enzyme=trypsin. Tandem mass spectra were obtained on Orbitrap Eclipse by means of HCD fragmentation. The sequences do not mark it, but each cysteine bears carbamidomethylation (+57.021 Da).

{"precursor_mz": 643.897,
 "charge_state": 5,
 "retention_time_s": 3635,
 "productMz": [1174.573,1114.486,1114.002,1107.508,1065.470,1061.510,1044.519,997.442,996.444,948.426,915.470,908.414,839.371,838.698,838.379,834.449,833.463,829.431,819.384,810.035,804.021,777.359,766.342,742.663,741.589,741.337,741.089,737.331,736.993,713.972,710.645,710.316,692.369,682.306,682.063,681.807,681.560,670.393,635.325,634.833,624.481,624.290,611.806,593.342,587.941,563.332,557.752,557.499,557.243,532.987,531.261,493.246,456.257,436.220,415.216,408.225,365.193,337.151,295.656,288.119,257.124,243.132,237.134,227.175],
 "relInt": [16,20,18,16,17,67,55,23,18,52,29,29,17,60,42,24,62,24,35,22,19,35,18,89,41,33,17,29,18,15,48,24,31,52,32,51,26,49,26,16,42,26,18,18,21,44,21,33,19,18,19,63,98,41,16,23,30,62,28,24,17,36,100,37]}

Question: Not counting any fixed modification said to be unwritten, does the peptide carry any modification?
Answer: No reportable modification.

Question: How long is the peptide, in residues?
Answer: It contains 29 residues.

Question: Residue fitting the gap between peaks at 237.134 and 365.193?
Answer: The step is 128.059; glutamine (Q) has residue mass 128.059 and matches it.

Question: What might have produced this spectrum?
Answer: VHQGAPLSEAPHDDAHGNFQYDHEAFLGR, almost certain

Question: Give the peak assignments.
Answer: y(5)+ 563.332 | y(6)+ 692.369 | y(7)+ 829.431 | y(7)++ 415.216 | y(13)++ 777.359 | y(15)+++ 587.941 | y(17)++ 996.444 | y(18)+++ 710.316 | y(19)+++ 742.663 | y(20)+++ 766.342 | y(24)+++ 908.414 | b(2)+ 237.134 | b(3)+ 365.193 | b(5)+ 493.246 | b(6)++ 295.656 | internal-QGA 257.124 | internal-SEA 288.119 | y(18)+++ 13C 710.645

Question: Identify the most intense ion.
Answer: m/z 237.134 is due to b(2)+, that is, the first 2 residues (VH), charge 1+.